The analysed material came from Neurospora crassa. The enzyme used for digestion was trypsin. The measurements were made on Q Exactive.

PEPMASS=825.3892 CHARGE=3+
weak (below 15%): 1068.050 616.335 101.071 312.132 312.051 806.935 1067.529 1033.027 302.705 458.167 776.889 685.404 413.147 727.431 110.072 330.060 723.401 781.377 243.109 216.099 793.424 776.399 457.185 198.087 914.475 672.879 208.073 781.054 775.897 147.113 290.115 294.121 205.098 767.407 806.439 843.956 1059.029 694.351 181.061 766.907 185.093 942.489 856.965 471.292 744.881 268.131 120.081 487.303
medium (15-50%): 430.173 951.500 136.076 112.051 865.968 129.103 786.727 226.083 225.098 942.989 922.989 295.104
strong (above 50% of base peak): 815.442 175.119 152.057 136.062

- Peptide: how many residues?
  22 residues long.

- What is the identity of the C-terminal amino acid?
  Arginine (R)

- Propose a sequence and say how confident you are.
  #1 QNS(ph)YGNTPSTISMTARPTPSKR (firm, 99%)

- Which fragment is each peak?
  101.07 a1 | 136.08 immonium Y | 175.12 y1 | 185.09 int PS | 198.09 int NT-H2O | 216.10 int NT | 225.10 b2-H2O | 226.08 b2-NH3 | 243.11 b2 | 312.13 b3-H3PO4 | 487.30 y4 | 616.34 y11^2+ | 672.88 y12^2+ | 685.40 y6 | 723.40 y13^2+ | 766.91 y14^2+ | 767.41 y14^2+ M+1 | 806.44 y15-H2O^2+ | 806.94 y15-NH3^2+ | 815.44 y15^2+ | 856.97 y16-H2O^2+ | 865.97 y16^2+ | 914.48 y17-NH3^2+ | 922.99 y17^2+ | 942.49 y18-H2O^2+ | 942.99 y18-NH3^2+ | 951.50 y18^2+ | 1033.03 y19^2+ | 1067.53 y20-H3PO4^2+

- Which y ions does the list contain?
  y1, y4, y6, y11, y12, y13, y14, y15, y16, y17, y18 and y19.

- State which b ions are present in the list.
  b2.

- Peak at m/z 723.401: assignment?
  m/z 723.401 represents y13^2+, namely the last 13 residues (TISMTARPTPSKR), charge 2+.